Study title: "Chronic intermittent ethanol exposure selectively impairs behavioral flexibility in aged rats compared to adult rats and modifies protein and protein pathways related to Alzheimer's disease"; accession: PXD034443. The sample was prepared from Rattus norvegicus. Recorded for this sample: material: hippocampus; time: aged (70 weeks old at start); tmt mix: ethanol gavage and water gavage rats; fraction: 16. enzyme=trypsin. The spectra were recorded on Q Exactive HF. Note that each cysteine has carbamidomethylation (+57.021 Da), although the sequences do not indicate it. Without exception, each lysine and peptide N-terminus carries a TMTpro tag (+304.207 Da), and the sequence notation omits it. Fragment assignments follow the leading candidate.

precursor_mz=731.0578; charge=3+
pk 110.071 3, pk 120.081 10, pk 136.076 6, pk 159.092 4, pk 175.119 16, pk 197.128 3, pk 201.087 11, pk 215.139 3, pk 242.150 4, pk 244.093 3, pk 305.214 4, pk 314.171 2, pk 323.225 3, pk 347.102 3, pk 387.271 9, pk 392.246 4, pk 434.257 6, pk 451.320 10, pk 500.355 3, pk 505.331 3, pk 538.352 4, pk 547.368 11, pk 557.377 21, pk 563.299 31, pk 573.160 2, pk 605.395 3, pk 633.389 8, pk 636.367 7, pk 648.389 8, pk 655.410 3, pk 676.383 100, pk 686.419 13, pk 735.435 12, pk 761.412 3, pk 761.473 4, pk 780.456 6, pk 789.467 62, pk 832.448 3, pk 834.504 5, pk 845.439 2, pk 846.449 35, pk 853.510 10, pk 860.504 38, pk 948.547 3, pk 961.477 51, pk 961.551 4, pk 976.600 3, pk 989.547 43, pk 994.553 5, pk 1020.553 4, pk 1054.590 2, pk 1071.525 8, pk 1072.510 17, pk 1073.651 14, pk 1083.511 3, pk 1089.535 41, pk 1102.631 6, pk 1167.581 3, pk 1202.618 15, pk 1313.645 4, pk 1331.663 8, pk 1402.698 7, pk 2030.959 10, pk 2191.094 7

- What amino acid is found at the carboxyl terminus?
  R, arginine.

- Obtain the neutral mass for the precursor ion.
  First m/z − 1.00728, then × 3: 2190.152 Da.

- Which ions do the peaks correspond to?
  y1 (175.12), internal AE (201.09), internal LQ (242.15), internal QD (244.09), tag ion (305.21), internal IAE (314.17), internal CEG (347.10), y3 (387.27), b1 (434.26), y4 (500.36), y5 (557.38), b2 (563.30), a3 (648.39), b3 (676.38), y6 (686.42), a4 (761.47), b4 (789.47), y7 (846.45), b5 (860.50), y8 (961.48), a6 (961.55), b6 (989.55), y9-H2O (1071.53), y9-NH3 (1072.51), y9 (1089.54), b7 (1102.63), y10 (1202.62), y11-H2O (1313.65), y11 (1331.66), y12 (1402.70)

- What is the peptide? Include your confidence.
  EELIAELQDCEGLIVR (firm)
Looks chimeric with: SPFVVNVAPPLDLSK (3+), giving y1 (451.32), y2 (538.35), b3 (636.37), b4 (735.44), b5 (834.50), b6 (948.55), y6 (976.60), y7 (1073.65)